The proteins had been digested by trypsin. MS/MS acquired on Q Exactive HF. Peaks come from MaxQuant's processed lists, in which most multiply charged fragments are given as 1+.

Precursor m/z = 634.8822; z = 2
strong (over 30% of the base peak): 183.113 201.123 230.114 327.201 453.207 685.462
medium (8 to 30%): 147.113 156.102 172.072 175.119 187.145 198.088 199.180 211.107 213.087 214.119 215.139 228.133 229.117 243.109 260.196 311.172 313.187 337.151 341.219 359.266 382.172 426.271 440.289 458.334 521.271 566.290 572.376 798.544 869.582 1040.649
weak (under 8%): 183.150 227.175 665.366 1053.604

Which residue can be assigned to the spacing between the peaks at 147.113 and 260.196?
Delta = 113.083; match: leucine or isoleucine (L/I) (residue mass 113.084).

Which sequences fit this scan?
  EVGNALLNVVLK, very strong, 99%

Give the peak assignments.
147.113,y1
172.072,internal GN
199.180,internal LL-CO
201.123,a2
211.107,b2-H2O
214.119,internal NV
227.175,internal LL
228.133,internal LN
229.117,b2
243.109,internal GNA
260.196,y2
313.187,internal NVV
327.201,internal LNV
341.219,internal LLN
359.266,y3
382.172,b4-H2O
426.271,internal LNVV
440.289,internal LLNV
453.207,b5-H2O
458.334,y4
566.290,b6-H2O
572.376,y5
685.462,y6
798.544,y7
869.582,y8
1040.649,y10